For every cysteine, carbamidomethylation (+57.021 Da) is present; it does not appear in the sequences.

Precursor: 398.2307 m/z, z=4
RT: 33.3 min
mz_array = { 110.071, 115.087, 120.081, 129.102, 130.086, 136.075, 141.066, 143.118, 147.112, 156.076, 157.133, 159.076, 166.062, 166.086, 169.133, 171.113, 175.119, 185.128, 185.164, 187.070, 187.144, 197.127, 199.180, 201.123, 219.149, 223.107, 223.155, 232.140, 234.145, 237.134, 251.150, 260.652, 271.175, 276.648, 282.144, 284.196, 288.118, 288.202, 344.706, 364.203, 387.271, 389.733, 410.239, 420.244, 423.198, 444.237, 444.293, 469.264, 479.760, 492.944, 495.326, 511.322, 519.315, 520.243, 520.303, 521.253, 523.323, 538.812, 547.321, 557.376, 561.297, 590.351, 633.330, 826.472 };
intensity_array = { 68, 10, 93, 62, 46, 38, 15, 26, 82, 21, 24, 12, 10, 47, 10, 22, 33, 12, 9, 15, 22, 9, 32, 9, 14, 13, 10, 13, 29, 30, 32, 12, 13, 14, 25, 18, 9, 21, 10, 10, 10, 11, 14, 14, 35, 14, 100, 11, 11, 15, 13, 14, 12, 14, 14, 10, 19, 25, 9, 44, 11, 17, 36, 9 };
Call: LADTLHLVHAVSSVK, 0.99
Share of listed intensity explained: 32% | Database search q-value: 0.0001 | Precursor neutral mass: 1588.894 Da | Residues whose order the peaks leave open: D3-L5, H6-L7, S12-V14
Matched peaks: immonium H 110.071 | y1-18 129.102 | y1-17 130.086 | y1 147.112 | a2 157.133 | b2 185.128 | b3-18 282.144 | internal ADT 288.118 | y7^2 364.203 | y4 420.244 | y13^3 469.264 | y14^3 492.944 | y5 519.315 | y10^2 538.812 | y6 590.351 | b6-18 633.330 | y8 826.472
Looks chimeric with: VHGEPLLGVIR [z=3] - y1 175.119 | b2 237.134 | y2 288.202 | y3 387.271 | b4 423.198 | y4 444.293 | y5 557.376

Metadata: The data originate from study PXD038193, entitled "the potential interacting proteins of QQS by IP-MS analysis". Sample from Arabidopsis thaliana. Sample conditions: material: anthers; time: flower stage 12-15; genotype: QQS overexpression (35S:QQS-Flag); extract: anti-FLAG immunoprecipitation. The protease used was trypsin. Acquired on LTQ with HCD.